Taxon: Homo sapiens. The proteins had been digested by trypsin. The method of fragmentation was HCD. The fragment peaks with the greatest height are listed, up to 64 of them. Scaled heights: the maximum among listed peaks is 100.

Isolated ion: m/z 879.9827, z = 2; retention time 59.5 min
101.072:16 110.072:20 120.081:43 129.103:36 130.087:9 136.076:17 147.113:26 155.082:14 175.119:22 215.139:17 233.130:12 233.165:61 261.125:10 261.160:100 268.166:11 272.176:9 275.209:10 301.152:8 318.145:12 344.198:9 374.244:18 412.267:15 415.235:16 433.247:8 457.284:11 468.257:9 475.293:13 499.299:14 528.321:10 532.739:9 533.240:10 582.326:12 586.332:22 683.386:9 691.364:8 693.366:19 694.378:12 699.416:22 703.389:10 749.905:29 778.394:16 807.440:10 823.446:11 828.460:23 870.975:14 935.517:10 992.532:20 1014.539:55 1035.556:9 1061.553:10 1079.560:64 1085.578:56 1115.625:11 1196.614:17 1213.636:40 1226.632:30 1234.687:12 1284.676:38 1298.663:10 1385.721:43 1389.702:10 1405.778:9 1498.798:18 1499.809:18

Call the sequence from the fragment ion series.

From precursor m/z 879.9827 and charge 2+, the neutral mass comes to 1757.951 Da.

y-ion ladder, read starting at the C-terminus, from H2O plus a proton (19.018):
y1 147.113: +128.095 = K
y2 275.209: +128.096 = K
y3 412.267: +137.058 = H
y4 499.299: +87.032 = S
y5 586.332: +87.033 = S
y6 699.416: +113.084 = L/I
y7 828.460: +129.044 = E
y8 1014.539: +186.079 = W
y9 1085.578: +71.039 = A
y10 1213.636: +128.058 = Q
y11 1284.676: +71.040 = A
y12 1385.721: +101.045 = T
y13 1498.798: +113.077 = L/I
Step from the final y ion to the whole peptide (MH+): 260.16 = a gap (could be F + L/I, in either order)

Reading the b ions from the N-terminus, with a proton (1.007) as the start:
b2 261.160: +260.153 = a gap (could be F + L/I, in either order)
b3 374.244: +113.084 = L/I
b4 475.293: +101.049 = T

That gives <gap 260.153>LTAQAWELSSHKK; these steps do not settle the rest. Each L may be isoleucine.

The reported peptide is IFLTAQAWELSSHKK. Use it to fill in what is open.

IF accounts for the 260.153 gap (calc. 260.152).
The peptide's calculated mass is 1757.946 Da.

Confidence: very high
Ion assignments:
| m/z | ion |
|---|---|
| 101.072 | immonium Q |
| 110.072 | immonium H |
| 120.081 | immonium F |
| 129.103 | y1-H2O |
| 130.087 | y1-NH3 |
| 147.113 | y1 |
| 215.139 | int(LT) |
| 233.165 | a2 |
| 261.160 | b2 |
| 275.209 | y2 |
| 301.152 | int(TAQ) |
| 374.244 | b3 |
| 412.267 | y3 |
| 433.247 | int(FLTA) |
| 457.284 | b4-H2O |
| 475.293 | b4 |
| 499.299 | y4 |
| 528.321 | b5-H2O |
| 586.332 | y5 |
| 693.366 | y12(2+) |
| 699.416 | y6 |
| 749.905 | y13(2+) |
| 823.446 | y14(2+) |
| 828.460 | y7 |
| 870.975 | prec-H2O(2+) |
| 1014.539 | y8 |
| 1085.578 | y9 |
| 1196.614 | y10-NH3 |
| 1213.636 | y10 |
| 1284.676 | y11 |
| 1385.721 | y12 |
| 1498.798 | y13 |
| 1499.809 | y13 13C |